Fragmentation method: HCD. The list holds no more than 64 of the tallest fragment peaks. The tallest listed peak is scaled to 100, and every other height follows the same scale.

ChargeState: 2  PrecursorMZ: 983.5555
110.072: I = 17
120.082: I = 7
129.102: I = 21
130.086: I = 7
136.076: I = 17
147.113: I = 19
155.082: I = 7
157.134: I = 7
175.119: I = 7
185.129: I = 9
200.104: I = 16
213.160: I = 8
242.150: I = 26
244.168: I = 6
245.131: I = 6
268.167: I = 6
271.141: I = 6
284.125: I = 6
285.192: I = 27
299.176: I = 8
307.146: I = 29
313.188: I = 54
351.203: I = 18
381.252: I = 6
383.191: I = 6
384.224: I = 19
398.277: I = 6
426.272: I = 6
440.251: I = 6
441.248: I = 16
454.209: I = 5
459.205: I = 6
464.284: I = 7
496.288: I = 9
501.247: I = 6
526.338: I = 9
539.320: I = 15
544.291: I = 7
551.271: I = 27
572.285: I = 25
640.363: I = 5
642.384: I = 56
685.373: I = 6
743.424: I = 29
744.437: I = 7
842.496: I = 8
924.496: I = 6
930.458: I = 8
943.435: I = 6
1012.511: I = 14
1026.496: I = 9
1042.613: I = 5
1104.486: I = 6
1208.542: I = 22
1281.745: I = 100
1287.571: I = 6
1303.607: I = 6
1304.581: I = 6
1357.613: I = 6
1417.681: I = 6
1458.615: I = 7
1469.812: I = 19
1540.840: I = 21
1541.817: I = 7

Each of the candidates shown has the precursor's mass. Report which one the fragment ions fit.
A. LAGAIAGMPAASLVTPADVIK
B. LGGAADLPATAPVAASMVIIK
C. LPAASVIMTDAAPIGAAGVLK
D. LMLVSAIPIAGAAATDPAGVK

A

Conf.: 0.99
Matched peaks: [(147.113, "y_1"), (642.384, "y_6"), (743.424, "y_7"), (842.496, "y_8"), (1042.613, "y_10"), (1281.745, "y_13"), (1469.812, "y_15"), (1540.840, "y_16"), (185.129, "b_2"), (242.150, "b_3"), (313.188, "b_4"), (426.272, "b_5"), (685.373, "b_8"), (924.496, "b_11"), (129.102, "y_1-H2O"), (130.086, "y_1-NH3"), (157.134, "a_2"), (285.192, "a_4"), (398.277, "a_5"), (200.104, "internal AGA"), (213.160, "internal LV"), (284.125, "internal PAD"), (383.191, "internal PADV"), (440.251, "internal PAASL"), (539.320, "internal PAASLV")]